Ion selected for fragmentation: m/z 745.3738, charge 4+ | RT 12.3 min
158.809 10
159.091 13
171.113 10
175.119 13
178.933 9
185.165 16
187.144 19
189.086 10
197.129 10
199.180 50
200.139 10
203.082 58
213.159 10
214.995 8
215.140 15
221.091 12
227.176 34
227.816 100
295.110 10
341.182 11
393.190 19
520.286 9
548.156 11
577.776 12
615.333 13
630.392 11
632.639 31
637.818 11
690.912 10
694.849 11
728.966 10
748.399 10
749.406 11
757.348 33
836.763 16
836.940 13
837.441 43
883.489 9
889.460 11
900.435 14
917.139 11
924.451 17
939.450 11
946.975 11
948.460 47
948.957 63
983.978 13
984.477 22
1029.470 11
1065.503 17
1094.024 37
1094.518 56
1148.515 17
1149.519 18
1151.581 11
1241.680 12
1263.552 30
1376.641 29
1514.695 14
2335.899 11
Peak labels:
- 175.119: y1+ +R
- 393.190: y3+ +SM
- 1148.515: y10+
- 1263.552: y11+ +D
- 1376.641: y12+ +I
- 757.348: y13++ +H
- 948.460: y17++
- 632.639: y17+++
- 983.978: y18++ +A
- 1065.503: y19++ +Y
- 1094.024: y20++ +G
- 227.176: b2+ +LL
- 939.450: y17-H2O++
- 199.180: a2+
- 341.182: int. APTA
- 520.286: int. PTAIH
- 948.957: y17++ 13C
- 984.477: y18++ 13C
- 1094.518: y20++ 13C
- 1149.519: y10+ 13C
Peptide: LLYTSTIGYAPTAIHIDGVAHEFDSMR
Probability correct: 90%
Error: +0.6 ppm; Matched intensity: 47%; Taxon: Campylobacter jejuni; Measured neutral mass: 2977.466 Da

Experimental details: The sample analysed here came from Campylobacter jejuni. Bacterial colonies isolated from retail chicken meat, screened with a chromogenic hippuricase assay for Campylobacter jejuni, were analysed by shotgun proteomics to verify species identity. Isolates with both positive and negative enzymatic results were included. Sample conditions: material: bacterial colonies isolated from retail chicken meat; medium: selective agar, microaerobic, 37 °C; extract: whole-cell lysate, in-gel trypsin digest. Digestion: trypsin. These spectra were measured on Orbitrap Exploris 240.